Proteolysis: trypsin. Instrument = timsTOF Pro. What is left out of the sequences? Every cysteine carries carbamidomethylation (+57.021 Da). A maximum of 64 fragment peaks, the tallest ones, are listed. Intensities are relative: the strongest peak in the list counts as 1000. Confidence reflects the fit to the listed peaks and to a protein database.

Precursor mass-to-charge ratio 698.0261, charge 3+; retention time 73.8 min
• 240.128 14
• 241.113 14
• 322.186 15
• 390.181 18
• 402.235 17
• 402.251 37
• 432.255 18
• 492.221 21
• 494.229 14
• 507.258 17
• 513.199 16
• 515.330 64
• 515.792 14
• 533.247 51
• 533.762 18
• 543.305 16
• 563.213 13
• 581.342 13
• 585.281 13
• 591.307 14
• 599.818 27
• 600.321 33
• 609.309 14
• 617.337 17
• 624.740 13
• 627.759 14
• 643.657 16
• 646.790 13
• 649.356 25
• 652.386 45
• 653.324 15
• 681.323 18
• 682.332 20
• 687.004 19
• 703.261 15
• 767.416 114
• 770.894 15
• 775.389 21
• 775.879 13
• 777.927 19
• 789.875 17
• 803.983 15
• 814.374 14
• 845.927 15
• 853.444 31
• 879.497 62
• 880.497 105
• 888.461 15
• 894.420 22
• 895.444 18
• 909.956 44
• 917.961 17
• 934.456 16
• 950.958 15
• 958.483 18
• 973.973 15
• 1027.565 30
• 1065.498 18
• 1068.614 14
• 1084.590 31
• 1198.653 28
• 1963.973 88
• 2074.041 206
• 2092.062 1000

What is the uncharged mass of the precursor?
The m/z less the proton mass (1.00728), all multiplied by 3, is 2091.056 Da.

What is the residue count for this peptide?
Its length is 17 residues.

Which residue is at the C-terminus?
R (arginine).

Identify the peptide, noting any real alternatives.
KEEFFNVNGFIDHIQVR (0.99)

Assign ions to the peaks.
  402.251 y3
  515.330 y4
  652.386 y5
  767.416 y6
  880.497 y7
  1027.565 y8
  1084.590 y9
  1198.653 y10
  599.818 y10²⁺
  649.356 y11²⁺
  853.444 y14²⁺
  917.961 y15²⁺
  1963.973 y16
  681.323 b5
  894.420 b7
  1065.498 b9
  533.247 b9²⁺
  845.927 b14²⁺
  909.956 b15²⁺
  591.307 y10-NH3²⁺
  770.894 y13-H2O²⁺
  973.973 y16-NH3²⁺
  950.958 b16-NH3²⁺
  653.324 a5
  2092.062 precursor
  600.321 y10²⁺ iso1

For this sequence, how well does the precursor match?
Taking 698.0252 as the calculated m/z, the error equals +1.3 ppm.

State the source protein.
Glycosyltransferase, catalytic subunit of cellulose synthase and poly-beta-1,6-N-acetylglucosamine synthase (SAMN05444388_103204, A0A1M7DM90), residues 207 to 223.

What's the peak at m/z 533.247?
The ion at m/z 533.247 is b9²⁺, corresponding to the first 9 residues (KEEFFNVNG), charge 2+.